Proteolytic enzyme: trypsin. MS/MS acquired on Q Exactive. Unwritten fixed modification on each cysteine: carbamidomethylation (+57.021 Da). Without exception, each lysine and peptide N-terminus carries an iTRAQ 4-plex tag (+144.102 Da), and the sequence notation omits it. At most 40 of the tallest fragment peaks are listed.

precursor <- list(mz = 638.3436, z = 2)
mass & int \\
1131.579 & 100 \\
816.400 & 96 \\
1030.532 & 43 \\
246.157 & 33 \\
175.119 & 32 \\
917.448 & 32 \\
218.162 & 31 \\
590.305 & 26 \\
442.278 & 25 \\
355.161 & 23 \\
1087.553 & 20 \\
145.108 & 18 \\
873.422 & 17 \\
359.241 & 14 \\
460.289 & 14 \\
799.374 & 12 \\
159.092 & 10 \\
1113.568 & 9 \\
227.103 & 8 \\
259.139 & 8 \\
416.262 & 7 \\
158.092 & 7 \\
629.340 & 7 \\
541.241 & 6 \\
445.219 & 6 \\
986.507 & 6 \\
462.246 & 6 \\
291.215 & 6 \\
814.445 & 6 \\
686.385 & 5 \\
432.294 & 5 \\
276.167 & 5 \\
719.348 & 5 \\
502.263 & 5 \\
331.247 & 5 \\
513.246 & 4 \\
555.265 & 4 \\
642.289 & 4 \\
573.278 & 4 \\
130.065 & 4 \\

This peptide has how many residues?
9 residues long.

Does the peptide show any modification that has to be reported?
No modifications to list.

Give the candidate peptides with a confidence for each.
{"TLTPEQWTR": "confident, 99%"}

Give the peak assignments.
y1: 175.119
y2: 276.167
y3: 462.246
y4: 590.305
y5: 719.348
y6: 816.400
y7: 917.448
y8: 1030.532
b1: 246.157
b2: 359.241
b3: 460.289
b5: 686.385
b6: 814.445
y1-NH3: 158.092
y2-NH3: 259.139
y3-NH3: 445.219
y4-NH3: 573.278
y6-NH3: 799.374
b3-H2O: 442.278
a1: 218.162
a2: 331.247
a3: 432.294
parent-H2O 2+: 629.340
internal PE: 227.103
internal PEQ: 355.161
internal PEQW: 541.241
internal PEQWT: 642.289
Imm-W: 159.092
whole tag: 145.108

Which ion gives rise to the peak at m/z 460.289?
At m/z 460.289: b3, corresponding to the first 3 residues (TLT), charge 1+.